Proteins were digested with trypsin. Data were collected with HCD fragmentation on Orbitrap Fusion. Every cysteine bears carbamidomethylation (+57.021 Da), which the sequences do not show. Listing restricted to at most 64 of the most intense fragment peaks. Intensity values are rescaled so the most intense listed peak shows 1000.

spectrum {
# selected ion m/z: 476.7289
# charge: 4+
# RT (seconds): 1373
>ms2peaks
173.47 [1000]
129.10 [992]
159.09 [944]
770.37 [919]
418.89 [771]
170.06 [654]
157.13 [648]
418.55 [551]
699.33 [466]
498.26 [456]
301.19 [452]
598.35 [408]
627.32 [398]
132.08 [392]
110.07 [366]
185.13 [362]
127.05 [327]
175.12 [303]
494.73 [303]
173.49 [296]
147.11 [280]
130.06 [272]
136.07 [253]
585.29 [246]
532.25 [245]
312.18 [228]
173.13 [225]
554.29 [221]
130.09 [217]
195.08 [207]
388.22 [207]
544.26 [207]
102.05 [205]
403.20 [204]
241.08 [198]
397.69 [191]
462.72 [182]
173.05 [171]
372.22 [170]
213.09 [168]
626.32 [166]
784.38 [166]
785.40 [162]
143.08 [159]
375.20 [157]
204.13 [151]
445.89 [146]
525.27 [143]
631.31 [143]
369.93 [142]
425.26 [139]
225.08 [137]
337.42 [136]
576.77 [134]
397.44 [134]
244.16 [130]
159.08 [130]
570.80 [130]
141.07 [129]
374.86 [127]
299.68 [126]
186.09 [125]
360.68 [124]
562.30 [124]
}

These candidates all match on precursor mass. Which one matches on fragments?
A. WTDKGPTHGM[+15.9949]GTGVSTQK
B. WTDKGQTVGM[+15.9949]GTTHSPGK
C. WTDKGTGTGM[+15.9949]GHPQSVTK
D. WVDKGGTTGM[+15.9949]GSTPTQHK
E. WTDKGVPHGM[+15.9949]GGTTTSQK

Chosen: B (WTDKGQTVGM[+15.9949]GTTHSPGK).

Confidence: very strong, 99%
Interpreted peaks: y1 147.11 | y2 204.13 | y3 301.19 | y4 388.22 | y5 525.27 | y6 626.32 | y8 784.38 | y10++ 494.73 | y11++ 544.26 | y1-H2O 129.10 | y1-NH3 130.09 | Imm-H 110.07 | Imm-W 159.09